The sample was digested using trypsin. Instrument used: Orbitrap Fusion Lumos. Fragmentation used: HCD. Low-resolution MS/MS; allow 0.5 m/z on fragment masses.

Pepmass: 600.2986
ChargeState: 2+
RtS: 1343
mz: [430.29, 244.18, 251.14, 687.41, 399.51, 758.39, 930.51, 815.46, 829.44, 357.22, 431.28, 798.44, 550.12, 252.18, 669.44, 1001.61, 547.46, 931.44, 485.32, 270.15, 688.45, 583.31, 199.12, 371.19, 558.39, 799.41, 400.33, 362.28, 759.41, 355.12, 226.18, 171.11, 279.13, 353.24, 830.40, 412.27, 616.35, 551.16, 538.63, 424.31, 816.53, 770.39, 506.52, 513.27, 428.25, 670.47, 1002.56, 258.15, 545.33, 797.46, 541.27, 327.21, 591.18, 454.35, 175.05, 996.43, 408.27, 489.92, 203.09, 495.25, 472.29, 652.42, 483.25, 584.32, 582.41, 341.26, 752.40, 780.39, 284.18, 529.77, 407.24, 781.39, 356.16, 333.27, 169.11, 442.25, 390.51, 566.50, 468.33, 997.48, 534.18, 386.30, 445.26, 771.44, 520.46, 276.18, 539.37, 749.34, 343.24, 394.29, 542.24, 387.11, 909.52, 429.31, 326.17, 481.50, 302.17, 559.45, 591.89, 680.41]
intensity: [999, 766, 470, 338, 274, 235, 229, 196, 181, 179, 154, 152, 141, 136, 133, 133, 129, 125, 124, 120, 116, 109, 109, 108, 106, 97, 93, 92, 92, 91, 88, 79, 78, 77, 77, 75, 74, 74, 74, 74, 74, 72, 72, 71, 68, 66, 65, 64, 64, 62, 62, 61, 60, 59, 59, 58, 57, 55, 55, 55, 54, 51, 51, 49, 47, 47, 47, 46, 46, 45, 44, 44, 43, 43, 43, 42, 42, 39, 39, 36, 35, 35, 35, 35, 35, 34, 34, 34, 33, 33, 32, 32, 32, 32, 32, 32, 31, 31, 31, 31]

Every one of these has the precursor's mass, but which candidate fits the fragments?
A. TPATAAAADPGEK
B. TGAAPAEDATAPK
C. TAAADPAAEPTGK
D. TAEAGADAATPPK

TPATAAAADPGEK, candidate A. Matched b and y ion counts: 18 for A, 3 for B, 7 for C and 12 for D.

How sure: 99%
Fragment ions:
mz,ion
276.18,y2
333.27,y3
430.29,y4
545.33,y5
616.35,y6
687.41,y7
758.39,y8
829.44,y9
930.51,y10
1001.61,y11
199.12,b2
270.15,b3
371.19,b4
442.25,b5
513.27,b6
770.39,b9
258.15,y2-H2O
412.27,y4-H2O
669.44,y7-H2O
353.24,b4-H2O
424.31,b5-H2O
495.25,b6-H2O
752.40,b9-H2O
171.11,a2
343.24,a4
485.32,a6
431.28,y4 iso1
670.47,y7-H2O iso1
688.45,y7 iso1
759.41,y8 iso1
771.44,b9 iso1
830.40,y9 iso1
931.44,y10 iso1
1002.56,y11 iso1